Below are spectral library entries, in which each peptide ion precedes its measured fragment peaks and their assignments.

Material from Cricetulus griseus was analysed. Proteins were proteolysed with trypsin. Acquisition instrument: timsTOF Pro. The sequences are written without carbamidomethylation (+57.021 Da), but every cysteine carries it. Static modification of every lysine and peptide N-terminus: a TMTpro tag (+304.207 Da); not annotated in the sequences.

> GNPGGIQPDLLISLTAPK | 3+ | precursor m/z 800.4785
101.074(25)
136.076(111)
141.102(38)
143.119(105)
155.083(90)
159.092(135)
171.117(47)
173.132(158)
185.094(198)
199.182(51)
201.125(69)
209.093(76)
212.104(60) [int(PGG)]
213.088(390)
230.172(45)
239.153(27)
251.250(664)
255.252(702)
257.256(777)
261.270(781)
265.284(848)
298.178(36)
305.213(25) [cleaved tag]
326.171(137) [int(PDL)]
333.178(27)
361.186(34)
365.222(43)
386.742(40)
393.246(27)
415.192(28)
439.257(97) [int(PDLL)]
451.319(90) [y1]
453.244(39) [int(PGGIQ)]
476.279(198) [b2]
508.276(30)
547.368(37)
548.372(844) [y2]
567.312(28)
593.345(25)
619.407(224) [y3]
630.352(102) [b4]
645.349(37)
665.322(31)
687.372(484) [b5]
702.447(28) [y4-H2O]
720.455(257) [y4]
772.461(77)
803.468(32)
817.481(48)
825.481(27)
831.427(30)
833.541(98) [y5]
900.521(54) [a7]
920.573(200) [y6]
927.511(41)
928.517(999) [b7]
1002.493(38)
1033.657(68) [y7]
1115.578(77)
1140.597(178) [b9]
1225.663(33)
1253.689(165) [b10]
1349.806(31)
1366.765(50) [b11]
Estimated confidence: 0.99

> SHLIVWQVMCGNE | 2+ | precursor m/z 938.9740
136.064(30)
157.064(13)
159.093(66) [immonium W]
173.151(12)
219.105(16)
253.244(156)
255.253(201)
259.263(299)
263.276(200)
265.284(232)
407.224(10)
414.223(10)
435.108(10)
479.156(28) [y4]
520.813(26) [b6^2+]
529.320(40)
548.373(31)
610.196(23) [y5]
626.364(14)
634.874(19)
642.386(33) [b3]
695.437(11)
755.474(93) [b4]
765.918(11)
853.538(15)
854.537(84) [b5]
875.510(29)
921.488(12)
929.969(16) [precursor-H2O^2+]
930.484(12)
1012.620(17)
1039.617(12)
1058.653(10)
1115.638(11)
1168.685(129) [b7]
1267.761(110) [b8]
1329.708(13)
1370.773(18)
1398.808(23) [b9]
1523.868(16)
1557.815(20)
1684.944(12)
1728.838(20)
1730.875(43)
1833.915(10)
1860.037(63)
1869.601(12)
1877.052(999)
1877.488(27)
2079.229(12)
Estimated confidence: 0.99

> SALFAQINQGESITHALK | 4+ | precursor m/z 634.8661
110.072(199) [immonium H]
120.081(792) [immonium F]
136.077(112)
159.101(62)
167.091(78)
173.131(92)
181.097(96)
187.073(45)
205.104(45)
209.104(80)
222.155(25)
226.082(46)
229.110(41)
230.167(23)
239.112(21)
243.113(19)
251.250(582)
255.251(672)
257.257(715)
259.264(732)
263.276(704)
265.284(999)
281.136(45)
313.189(45)
331.120(79)
337.146(63)
381.241(32)
385.203(31)
388.290(18)
391.208(36)
392.243(58) [b1]
429.173(22) [int(NQGE)]
429.278(25)
435.289(33) [a2]
445.265(22)
451.318(76) [y1]
463.284(228) [b2]
469.239(19)
475.162(21)
548.371(97) [a3]
563.398(20)
564.405(137) [y2]
575.358(29)
576.365(497) [b3]
597.307(25)
609.418(20)
618.376(40)
645.393(19)
695.436(54) [a4]
723.434(278) [b4]
731.456(35)
766.475(40) [a5]
772.502(53) [y4]
774.495(20)
794.470(167) [b5]
867.465(28)
873.541(63) [y5]
877.464(19)
922.528(48) [b6]
1093.720(23)
1239.652(25)
1259.724(27) [y9]
1369.786(42)
1425.849(35)
Estimated confidence: 0.99